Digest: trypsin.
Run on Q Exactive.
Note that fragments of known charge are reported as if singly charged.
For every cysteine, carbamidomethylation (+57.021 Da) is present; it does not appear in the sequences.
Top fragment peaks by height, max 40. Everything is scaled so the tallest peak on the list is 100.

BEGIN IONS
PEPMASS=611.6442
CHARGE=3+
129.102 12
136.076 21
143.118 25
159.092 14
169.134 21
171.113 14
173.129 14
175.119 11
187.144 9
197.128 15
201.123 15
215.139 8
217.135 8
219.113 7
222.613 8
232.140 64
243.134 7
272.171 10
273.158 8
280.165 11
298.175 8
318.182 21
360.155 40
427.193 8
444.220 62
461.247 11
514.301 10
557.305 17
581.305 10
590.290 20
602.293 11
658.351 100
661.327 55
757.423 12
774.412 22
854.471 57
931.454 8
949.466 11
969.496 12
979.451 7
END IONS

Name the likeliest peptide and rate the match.
GIFASGSPFDPVTLPDGR
Estimated probability: 99%

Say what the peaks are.
a2+ at 143.118, internal-PV-CO at 169.134, b2+ at 171.113, internal-VT-CO at 173.129, y1+ at 175.119, internal-TL-CO at 187.144, internal-PV at 197.128, internal-VT at 201.123, internal-TL at 215.139, internal-FA at 219.113, y4++ at 222.613, y2+ at 232.140, internal-PVT-H2O at 280.165, internal-PVT at 298.175, b3+ at 318.182, internal-PFD at 360.155, y4-NH3+ at 427.193, y4+ at 444.220, y5+ at 557.305, b7-H2O+ at 602.293, y6+ at 658.351, y7+ at 757.423, y8+ at 854.471, y9+ at 969.496, b10+ at 979.451

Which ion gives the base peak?
m/z 658.351 represents y6+, namely the last 6 residues (TLPDGR), charge 1+.

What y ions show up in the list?
y1, y2, y4, y5, y6, y7, y8 and y9.